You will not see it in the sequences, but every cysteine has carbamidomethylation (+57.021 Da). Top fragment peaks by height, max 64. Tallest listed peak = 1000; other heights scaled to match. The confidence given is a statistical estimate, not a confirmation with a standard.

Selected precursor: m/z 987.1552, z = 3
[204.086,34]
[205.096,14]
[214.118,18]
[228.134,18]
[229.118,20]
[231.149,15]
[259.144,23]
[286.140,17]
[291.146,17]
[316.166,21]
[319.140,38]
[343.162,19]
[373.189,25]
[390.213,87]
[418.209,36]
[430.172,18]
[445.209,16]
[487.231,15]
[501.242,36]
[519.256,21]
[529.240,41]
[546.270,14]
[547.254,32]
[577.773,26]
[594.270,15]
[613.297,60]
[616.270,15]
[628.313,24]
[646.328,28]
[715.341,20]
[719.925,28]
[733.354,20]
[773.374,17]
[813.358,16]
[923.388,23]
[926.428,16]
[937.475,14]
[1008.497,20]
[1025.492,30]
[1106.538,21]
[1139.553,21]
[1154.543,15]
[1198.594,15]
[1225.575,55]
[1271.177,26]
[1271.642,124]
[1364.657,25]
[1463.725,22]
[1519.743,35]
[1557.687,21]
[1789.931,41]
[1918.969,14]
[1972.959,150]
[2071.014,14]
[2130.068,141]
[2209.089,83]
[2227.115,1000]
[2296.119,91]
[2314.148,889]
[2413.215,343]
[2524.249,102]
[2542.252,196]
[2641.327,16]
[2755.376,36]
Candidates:
1) GFGGVQ[Deamidated]VSPPNENIVVHNPSRPWWER 90%
Molecular formula: C134H195N39O38 | Calculated mass: 2958.4525 Da | Precursor mass error: -3.0 ppm | Share of listed intensity explained: 82% | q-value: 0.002 | Protein match: alpha-amylase (Q61297) | Observed mass: 2958.444 Da | Stretches of unproven order: G1-F2, P10-N11, N13-V15, H17-R21, P22-R26
Fragment ions: 205.096 is b2 | 214.118 is internal GGV | 228.134 is internal NI | 229.118 is internal VQ[Deamidated] | 286.140 is internal GVQ[Deamidated] | 291.146 is a4 | 319.140 is b4 | 343.162 is internal GGVQ[Deamidated] | 390.213 is a5 | 418.209 is b5 | 519.256 is a6 | 529.240 is b6-H2O | 547.254 is b6 | 628.313 is b7-H2O | 646.328 is b7 | 715.341 is b8-H2O | 733.354 is b8 | 773.374 is y5 | 1008.497 is y16-NH3(2+) | 1198.594 is y20-NH3(2+) | 1271.642 is y21(2+) | 1364.657 is y10 | 1463.725 is y11 | 1789.931 is y14 | 1918.969 is y15 | 2130.068 is y17 | 2209.089 is y18-H2O | 2227.115 is y18 | 2296.119 is y19-H2O | 2314.148 is y19 | 2413.215 is y20 | 2524.249 is y21-H2O | 2542.252 is y21 | 2641.327 is y22 | 2755.376 is y24

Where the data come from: The sample is from Mus musculus. Digestion enzyme: trypsin. The measurements were made on timsTOF. Fragment m/z values are singly charged equivalents where a charge could be assigned, and as recorded otherwise.